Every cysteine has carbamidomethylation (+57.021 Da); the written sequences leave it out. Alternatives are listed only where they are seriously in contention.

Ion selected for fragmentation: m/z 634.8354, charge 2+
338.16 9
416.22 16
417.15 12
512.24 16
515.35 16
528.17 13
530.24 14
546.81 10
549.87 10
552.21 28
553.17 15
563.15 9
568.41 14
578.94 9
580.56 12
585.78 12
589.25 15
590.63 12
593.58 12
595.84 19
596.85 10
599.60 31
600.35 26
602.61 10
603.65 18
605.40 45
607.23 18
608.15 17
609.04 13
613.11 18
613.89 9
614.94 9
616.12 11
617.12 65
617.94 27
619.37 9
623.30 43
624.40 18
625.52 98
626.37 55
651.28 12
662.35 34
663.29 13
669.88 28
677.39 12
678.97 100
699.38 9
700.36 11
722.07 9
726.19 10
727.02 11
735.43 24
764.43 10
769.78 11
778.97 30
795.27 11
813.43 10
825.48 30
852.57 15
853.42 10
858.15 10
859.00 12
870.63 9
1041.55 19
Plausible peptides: {"INDTYFVQIR": 0.99}
Modified residues: none
Chemical formula: C58H89N15O17
Error: +0.1 ppm
Cleavages seen: 5 of 9
Precursor neutral mass: 1267.656 Da
Stretches of unproven order: I1-N2, D3-T4, Q8-R10
Peak assignments: 416.22 = y3; 515.35 = y4; 589.25 = b5-18; 607.23 = b5; 625.52 = parent-18^2+; 662.35 = y5; 663.29 = y5 M+1; 825.48 = y6; 1041.55 = y8

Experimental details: Digestion enzyme: trypsin. Note that fragmentation was by CID. Low-resolution MS/MS; allow 0.5 m/z on fragment masses.